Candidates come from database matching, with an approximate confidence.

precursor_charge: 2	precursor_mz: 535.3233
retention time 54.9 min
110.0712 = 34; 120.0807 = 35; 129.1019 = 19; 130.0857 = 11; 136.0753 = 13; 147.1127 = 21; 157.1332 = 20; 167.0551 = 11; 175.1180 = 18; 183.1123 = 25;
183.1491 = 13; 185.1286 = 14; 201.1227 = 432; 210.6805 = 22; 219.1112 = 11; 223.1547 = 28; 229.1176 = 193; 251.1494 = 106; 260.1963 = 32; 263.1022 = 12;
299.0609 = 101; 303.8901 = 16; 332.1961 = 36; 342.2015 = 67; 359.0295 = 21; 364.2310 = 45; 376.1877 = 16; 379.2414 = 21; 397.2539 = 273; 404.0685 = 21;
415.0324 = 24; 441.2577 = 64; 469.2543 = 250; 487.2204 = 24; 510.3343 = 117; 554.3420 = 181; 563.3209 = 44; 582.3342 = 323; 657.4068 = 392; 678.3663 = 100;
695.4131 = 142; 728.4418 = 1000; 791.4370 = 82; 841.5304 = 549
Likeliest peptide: DLLAFLHLK [confident]
Modified residues: none | Chemical formula: C52H84N12O12 | Calculated mass: 1068.6332 Da | Error: -1.0 ppm | Protein match: Uncharacterized protein (PPAR00522_LOCUS9588, A0A7S0UW67) | Protein positions: 267-275 | Order taken from the database: D1-L2
Marked peaks: 110.0712 is imm. H; 120.0807 is imm. F; 129.1019 is y1-H2O; 130.0857 is y1-NH3; 147.1127 is y1; 157.1332 is internal-LA-CO; 185.1286 is internal-LA; 201.1227 is a2; 219.1112 is internal-AF; 223.1547 is internal-LH-CO; 229.1176 is b2; 251.1494 is internal-LH; 260.1963 is y2; 332.1961 is internal-LAF; 342.2015 is b3; 364.2310 is internal-LHL; 379.2414 is y3-H2O; 397.2539 is y3; 469.2543 is internal-AFLH; 510.3343 is y4; 657.4068 is y5; 728.4418 is y6; 841.5304 is y7

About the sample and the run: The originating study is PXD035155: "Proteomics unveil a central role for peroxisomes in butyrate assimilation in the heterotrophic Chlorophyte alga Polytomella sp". The sample under study is from Polytomella sp. SAG 198.80. Sample details: strain: SAG 198.80; material: cells; medium: HAP medium with acetate (1 gC/L); time: exponential growth phase. Proteins were subjected to digestion with trypsin. The mass spectrometer used for acquisition was Q Exactive HF.